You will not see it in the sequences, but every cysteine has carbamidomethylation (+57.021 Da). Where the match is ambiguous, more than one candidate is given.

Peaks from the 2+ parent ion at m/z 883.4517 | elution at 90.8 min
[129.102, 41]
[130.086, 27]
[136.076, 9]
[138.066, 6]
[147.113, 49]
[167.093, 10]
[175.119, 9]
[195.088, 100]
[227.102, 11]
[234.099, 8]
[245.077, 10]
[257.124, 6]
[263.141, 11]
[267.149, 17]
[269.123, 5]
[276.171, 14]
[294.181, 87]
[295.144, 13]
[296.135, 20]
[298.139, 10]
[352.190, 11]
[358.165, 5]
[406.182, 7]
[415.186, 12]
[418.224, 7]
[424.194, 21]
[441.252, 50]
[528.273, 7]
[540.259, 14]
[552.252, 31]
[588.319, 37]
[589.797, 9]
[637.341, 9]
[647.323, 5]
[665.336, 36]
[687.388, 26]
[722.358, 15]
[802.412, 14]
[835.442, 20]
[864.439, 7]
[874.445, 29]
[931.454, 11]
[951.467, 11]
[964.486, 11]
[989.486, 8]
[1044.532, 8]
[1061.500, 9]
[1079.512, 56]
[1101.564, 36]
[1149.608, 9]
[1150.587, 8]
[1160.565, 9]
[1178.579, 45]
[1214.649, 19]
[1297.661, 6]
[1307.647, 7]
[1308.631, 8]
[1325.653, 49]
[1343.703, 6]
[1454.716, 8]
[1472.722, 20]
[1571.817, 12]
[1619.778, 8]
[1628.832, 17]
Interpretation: HGTQQLGLEDVFFFK 0.99
Modifications: none; Elemental formula: C83H120N20O23; Monoisotopic mass: 1764.8835 Da; Error: +3.0 ppm; Explained intensity: 88%; Backbone bonds with an ion: 14 of 14; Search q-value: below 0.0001; From protein: Alanine--tRNA ligase (alaS, Q1D084); Species: Myxococcus xanthus; Measured neutral mass: 1764.889 Da
Ion assignments:
129.102 → y1-18
130.086 → y1-17
147.113 → y1
167.093 → a2
195.088 → b2
245.077 → internal ED
257.124 → internal QQ
267.149 → internal FF-28
276.171 → y2-18
294.181 → y2
295.144 → internal FF
296.135 → b3
406.182 → b4-18
418.224 → b8^2
424.194 → b4
441.252 → y3
540.259 → b10^2
552.252 → b5
588.319 → y4
589.797 → b11^2
637.341 → a6
647.323 → b6-18
665.336 → b6
687.388 → y5
722.358 → b7
802.412 → y6
835.442 → b8
874.445 → prec-18^2
931.454 → y7
964.486 → b9
1044.532 → y8
1061.500 → b10-18
1079.512 → b10
1101.564 → y9
1150.587 → a11
1160.565 → b11-18
1178.579 → b11
1214.649 → y10
1297.661 → a12
1307.647 → b12-18
1308.631 → b12-17
1325.653 → b12
1454.716 → b13-18
1472.722 → b13
1571.817 → y13
1619.778 → b14
1628.832 → y14

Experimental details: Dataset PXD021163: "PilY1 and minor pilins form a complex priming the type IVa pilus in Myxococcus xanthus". The sample under study is from Myxococcus xanthus DK 1622. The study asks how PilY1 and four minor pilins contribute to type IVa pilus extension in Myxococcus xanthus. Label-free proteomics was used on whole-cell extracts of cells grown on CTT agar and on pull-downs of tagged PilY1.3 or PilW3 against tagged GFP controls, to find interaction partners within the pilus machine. Sample details: strain: DK1622 derivative. Digestion was done with trypsin. Instrument of acquisition: Q Exactive.